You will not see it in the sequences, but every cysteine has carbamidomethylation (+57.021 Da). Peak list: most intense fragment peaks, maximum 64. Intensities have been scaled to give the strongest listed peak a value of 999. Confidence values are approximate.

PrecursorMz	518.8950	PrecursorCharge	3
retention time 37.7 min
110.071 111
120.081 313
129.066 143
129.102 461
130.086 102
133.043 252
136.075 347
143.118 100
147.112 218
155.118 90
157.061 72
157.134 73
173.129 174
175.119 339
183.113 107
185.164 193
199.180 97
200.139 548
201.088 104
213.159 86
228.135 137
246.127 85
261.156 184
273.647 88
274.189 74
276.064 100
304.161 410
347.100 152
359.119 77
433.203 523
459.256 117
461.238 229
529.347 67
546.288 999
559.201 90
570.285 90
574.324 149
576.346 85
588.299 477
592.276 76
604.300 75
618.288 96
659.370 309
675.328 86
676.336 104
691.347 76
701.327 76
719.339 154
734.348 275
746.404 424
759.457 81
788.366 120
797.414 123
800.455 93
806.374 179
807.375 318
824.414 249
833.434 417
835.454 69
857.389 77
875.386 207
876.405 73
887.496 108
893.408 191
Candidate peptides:
* NDEAEYVCIAENK	99%
Modified residues: only the fixed ones
Calculated monoisotopic mass: 1553.6668 Da
Precursor error: -2.3 ppm
Species: Mus musculus
Precursor neutral mass: 1553.663 Da
Residues the ladder does not order: N1-E3, A4-E5, A10-E11
Fragment assignments: 129.102 [y1-H2O]; 130.086 [y1-NH3]; 133.043 [C(cam) immonium]; 136.075 [Y immonium]; 147.112 [y1]; 261.156 [y2]; 359.119 [b3]; 461.238 [y4]; 559.201 [b5]; 574.324 [y5]; 734.348 [y6]; 833.434 [y7]

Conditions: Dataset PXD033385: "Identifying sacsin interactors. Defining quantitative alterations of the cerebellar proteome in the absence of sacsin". Organisms in this study: Homo sapiens and Mus musculus. Recorded for this sample: strain: C57BL/6; material: cerebellum; genotype: Sacs knockout; extract: whole tissue lysate (8 M urea); method: Orbitrap Exploris 480. Protease used: trypsin. Fragmentation technique: HCD.